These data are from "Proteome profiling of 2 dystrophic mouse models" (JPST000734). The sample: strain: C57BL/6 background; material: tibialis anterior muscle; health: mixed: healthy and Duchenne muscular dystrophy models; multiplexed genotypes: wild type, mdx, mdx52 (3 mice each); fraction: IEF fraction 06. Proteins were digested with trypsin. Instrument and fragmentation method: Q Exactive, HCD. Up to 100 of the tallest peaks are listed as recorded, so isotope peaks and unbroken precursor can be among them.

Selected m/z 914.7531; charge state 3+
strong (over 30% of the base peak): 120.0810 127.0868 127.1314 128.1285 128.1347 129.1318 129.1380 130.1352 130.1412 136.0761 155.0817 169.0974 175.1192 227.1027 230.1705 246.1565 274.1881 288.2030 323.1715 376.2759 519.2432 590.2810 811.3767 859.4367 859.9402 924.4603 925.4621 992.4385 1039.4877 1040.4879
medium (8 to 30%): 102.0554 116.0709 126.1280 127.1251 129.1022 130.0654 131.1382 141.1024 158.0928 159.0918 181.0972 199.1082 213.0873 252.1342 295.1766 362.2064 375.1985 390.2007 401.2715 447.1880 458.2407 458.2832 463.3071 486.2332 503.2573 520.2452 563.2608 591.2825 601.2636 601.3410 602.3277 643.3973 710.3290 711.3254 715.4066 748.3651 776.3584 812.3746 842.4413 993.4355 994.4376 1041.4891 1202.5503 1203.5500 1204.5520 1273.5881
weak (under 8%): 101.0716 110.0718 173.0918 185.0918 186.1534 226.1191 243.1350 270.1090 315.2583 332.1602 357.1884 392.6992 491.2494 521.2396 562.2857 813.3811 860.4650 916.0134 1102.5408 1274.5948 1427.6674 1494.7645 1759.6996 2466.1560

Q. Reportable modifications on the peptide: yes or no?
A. Yes, the peptide carries a TMT 6/10/11-plex tag on the N-terminus, carbamidomethylation on C1 and carbamidomethylation on C18.

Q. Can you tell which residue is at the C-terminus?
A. The residue is arginine (R).

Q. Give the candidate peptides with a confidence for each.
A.
- [TMT6plex]-C[Carbamidomethyl]EAWTDPEPGPAYDLTFC[Carbamidomethyl]EVR: 99%

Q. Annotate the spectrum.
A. y1 at 175.1192 | y2 at 274.1881 | y4 at 563.2608 | y5 at 710.3290 | y6 at 811.3767 | y7 at 924.4603 | y8 at 1039.4877 | y9 at 1202.5503 | y10 at 1273.5881 | y12 at 1427.6674 | b1 at 390.2007 | b2 at 519.2432 | b3 at 590.2810 | b4 at 776.3584 | b6 at 992.4385 | y1-NH3 at 158.0928 | a1 at 362.2064 | a2 at 491.2494 | a3 at 562.2857 | a4 at 748.3651 | int. GPA at 226.1191 | int. PGP at 252.1342 | int. PGPA at 323.1715 | int. PAY at 332.1602 | int. PAYD at 447.1880 | int. PGPAY at 486.2332 | int. PGPAYD at 601.2636 | E immonium at 102.0554 | F immonium at 120.0810 | Y immonium at 136.0761 | W immonium at 159.0918 | intact tag at 230.1705 | tag reporter at 126.1280 | tag reporter at 127.1251 | tag reporter at 127.1314 | tag reporter at 128.1285 | tag reporter at 128.1347 | tag reporter at 129.1318 | tag reporter at 129.1380 | tag reporter at 130.1352 | tag reporter at 130.1412 | tag reporter at 131.1382 | b2 isotope at 520.2452 | b3 isotope at 591.2825 | y6 isotope at 812.3746 | y6 2nd isotope at 813.3811 | y7 isotope at 925.4621 | b6 isotope at 993.4355 | b6 2nd isotope at 994.4376 | y8 isotope at 1040.4879 | y8 2nd isotope at 1041.4891 | y9 isotope at 1203.5500 | y9 2nd isotope at 1204.5520 | y10 isotope at 1274.5948